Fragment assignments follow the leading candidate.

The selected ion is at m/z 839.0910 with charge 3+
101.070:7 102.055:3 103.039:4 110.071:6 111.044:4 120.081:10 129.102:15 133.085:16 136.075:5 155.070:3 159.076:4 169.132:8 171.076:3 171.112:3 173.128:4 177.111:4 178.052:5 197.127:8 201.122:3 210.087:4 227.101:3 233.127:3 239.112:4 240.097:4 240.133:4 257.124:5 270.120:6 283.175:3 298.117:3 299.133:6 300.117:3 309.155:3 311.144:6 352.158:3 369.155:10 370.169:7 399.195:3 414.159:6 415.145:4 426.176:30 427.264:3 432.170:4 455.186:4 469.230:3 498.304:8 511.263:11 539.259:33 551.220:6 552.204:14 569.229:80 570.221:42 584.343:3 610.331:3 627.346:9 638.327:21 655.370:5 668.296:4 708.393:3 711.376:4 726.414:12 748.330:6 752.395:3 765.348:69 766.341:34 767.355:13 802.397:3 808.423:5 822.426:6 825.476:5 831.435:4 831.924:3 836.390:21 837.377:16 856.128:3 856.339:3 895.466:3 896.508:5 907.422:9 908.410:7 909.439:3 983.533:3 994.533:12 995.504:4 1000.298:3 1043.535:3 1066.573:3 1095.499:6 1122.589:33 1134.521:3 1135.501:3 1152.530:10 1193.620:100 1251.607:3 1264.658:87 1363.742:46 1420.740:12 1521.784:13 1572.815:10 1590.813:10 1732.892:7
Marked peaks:
  101.070 imm Q
  102.055 a1
  110.071 imm H
  227.101 y2-NH3
  539.259 b10-NH3²⁺
  711.376 y13²⁺
  802.397 y15-H2O²⁺
  1134.521 y10-H2O
  1135.501 y10-NH3
  1152.530 y10
  1193.620 b11
  1251.607 y11
  1264.658 b12
  1363.742 b13
Matches:
#1 ESLHAKIDEAVAVLQAHQAMEQP - very low

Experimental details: Taxonomy: Homo sapiens. Conditions of this sample: material: serum. No protease step here; the peptides were measured undigested. The peptides were measured on Q Exactive.